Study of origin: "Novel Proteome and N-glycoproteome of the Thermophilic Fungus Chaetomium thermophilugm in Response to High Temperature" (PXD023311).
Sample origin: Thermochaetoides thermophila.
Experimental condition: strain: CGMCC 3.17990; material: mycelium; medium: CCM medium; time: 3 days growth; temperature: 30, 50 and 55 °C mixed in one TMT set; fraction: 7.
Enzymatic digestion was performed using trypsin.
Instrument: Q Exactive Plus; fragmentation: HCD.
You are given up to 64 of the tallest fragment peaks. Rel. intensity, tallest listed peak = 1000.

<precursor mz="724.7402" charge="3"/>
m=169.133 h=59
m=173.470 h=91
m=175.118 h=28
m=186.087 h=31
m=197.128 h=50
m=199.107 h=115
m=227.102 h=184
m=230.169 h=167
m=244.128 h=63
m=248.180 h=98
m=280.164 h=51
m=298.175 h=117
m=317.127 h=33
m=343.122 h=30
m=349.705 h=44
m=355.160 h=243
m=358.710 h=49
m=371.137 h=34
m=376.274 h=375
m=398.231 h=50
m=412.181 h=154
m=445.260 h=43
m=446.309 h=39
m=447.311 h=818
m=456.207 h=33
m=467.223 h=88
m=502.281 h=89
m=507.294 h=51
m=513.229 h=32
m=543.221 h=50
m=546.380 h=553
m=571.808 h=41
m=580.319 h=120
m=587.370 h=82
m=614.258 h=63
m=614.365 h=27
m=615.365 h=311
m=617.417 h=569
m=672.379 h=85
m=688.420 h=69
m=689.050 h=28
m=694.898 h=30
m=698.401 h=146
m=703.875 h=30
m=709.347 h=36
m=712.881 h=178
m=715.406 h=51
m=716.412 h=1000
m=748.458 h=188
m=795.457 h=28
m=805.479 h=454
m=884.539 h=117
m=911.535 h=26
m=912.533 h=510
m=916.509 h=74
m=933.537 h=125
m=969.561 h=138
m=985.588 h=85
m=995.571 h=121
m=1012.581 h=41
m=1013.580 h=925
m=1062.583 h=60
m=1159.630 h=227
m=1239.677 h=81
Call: (+229.16)-SQGLTPVTPEQGMAVAK(+229.16)
Confidence: very strong
Mods: a TMT 6/10/11-plex tag on the N-terminus and a TMT 6/10/11-plex tag on K17
Molecular formula: C89[13C]8H164N22[15N]2O29S
Calculated mass: 2171.2026 Da
Precursor error: -1.8 ppm
Bonds covered: 14 of 16
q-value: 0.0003
Protein match: Uncharacterized protein (CTHT_0006440, G0RYE8)
Location: 201-217
Organism: Chaetomium thermophilum
Assignments:
y1 +K(+229.16)	376.274
y2 +A	447.311
y3 +V	546.380
y4 +A	617.417
y5 +M	748.458
y6 +G	805.479
y7 +Q	933.537
y8 +E	1062.583
y9 +P	1159.630
y9++	580.319
b2 +(+229.16)-SQ	445.260
b3 +G	502.281
b4 +L	615.365
b5 +T	716.412
b7 +PV	912.533
b8 +T	1013.580
b10 +PE	1239.677
y7-NH3	916.509
y9-NH3++	571.808
b5-H2O	698.401
b6-H2O	795.457
b8-H2O	995.571
a4	587.370
a5	688.420
a7	884.539
a8	985.588
internal PV-CO	169.133
internal QG	186.087
internal PV	197.128
internal TP	199.107
internal PE	227.102
internal TPV-H2O	280.164
internal TPV	298.175
internal QGM	317.127
internal PEQ	355.160
internal PEQG	412.181
internal TPEQ	456.207
internal PEQGM	543.221
internal PEQGMA	614.258
whole tag	230.169